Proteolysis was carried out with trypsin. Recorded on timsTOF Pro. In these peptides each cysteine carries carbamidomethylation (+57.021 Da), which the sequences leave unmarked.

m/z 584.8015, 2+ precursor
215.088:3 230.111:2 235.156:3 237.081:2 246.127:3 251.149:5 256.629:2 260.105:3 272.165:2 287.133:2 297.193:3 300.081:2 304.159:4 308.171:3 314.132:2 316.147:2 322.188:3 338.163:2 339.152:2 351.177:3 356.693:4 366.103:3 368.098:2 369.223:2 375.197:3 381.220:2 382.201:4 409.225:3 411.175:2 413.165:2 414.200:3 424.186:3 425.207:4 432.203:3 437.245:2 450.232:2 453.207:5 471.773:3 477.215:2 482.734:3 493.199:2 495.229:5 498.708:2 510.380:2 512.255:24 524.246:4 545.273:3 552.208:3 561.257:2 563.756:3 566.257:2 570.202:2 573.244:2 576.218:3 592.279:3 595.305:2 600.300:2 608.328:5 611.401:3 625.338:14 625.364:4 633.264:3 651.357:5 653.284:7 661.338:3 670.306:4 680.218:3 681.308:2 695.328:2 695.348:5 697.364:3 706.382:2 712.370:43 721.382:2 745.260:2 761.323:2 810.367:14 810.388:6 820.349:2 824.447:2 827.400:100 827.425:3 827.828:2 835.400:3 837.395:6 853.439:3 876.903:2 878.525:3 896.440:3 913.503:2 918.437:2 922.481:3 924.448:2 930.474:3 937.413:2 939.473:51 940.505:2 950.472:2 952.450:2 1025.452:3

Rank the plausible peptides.
DLIDSIHAER (almost certain, 99%)

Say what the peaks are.
internal-IH 251.15, y2-NH3 287.13, y2 304.16, internal-IDS 316.15, internal-IHA 322.19, y6^2+ 356.69, y3 375.20, y7^2+ 414.20, internal-DSIH 453.21, y4-NH3 495.23, y4 512.26, y5 625.34, y6-NH3 695.35, y6 712.37, y7-NH3 810.37, y7 827.40, y8-H2O 922.48

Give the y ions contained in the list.
y2, y3, y4, y5, y6 and y7.